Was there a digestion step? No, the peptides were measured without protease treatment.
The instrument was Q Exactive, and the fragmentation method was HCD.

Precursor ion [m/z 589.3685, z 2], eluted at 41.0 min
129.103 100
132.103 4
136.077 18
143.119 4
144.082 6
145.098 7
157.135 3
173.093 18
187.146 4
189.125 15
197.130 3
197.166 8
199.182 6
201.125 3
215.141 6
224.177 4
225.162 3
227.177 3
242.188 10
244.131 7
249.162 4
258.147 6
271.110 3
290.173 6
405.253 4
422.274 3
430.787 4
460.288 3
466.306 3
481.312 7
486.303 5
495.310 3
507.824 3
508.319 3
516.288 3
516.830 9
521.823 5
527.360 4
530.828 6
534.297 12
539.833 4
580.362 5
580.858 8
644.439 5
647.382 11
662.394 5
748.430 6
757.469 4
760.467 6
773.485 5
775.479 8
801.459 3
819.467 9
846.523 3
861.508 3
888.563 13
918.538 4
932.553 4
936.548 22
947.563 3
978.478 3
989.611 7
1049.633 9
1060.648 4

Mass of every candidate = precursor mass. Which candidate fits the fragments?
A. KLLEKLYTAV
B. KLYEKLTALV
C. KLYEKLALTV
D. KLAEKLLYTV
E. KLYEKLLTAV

E - KLYEKLLTAV. Matched b and y ion counts: 10 for A, 12 for B, 12 for C, 5 for D and 16 for E.

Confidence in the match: 0.99
Fragment assignments:
189.125,y2
290.173,y3
644.439,y6
773.485,y7
936.548,y8
1049.633,y9
242.188,b2
405.253,b3
534.297,b4
662.394,b5
775.479,b6
888.563,b7
989.611,b8
495.310,b8(2+)
1060.648,b9
530.828,b9(2+)
918.538,y8-18
224.177,b2-18
225.162,b2-17
516.288,b4-18
757.469,b6-18
486.303,b8-18(2+)
521.823,b9-18(2+)
580.362,parent-18(2+)
580.858,parent-17(2+)
145.098,internal TA-28
173.093,internal TA
187.146,internal LT-28
197.130,internal LT-18
199.182,internal LL-28
215.141,internal LT
227.177,internal LL
258.147,internal EK
136.077,immonium Y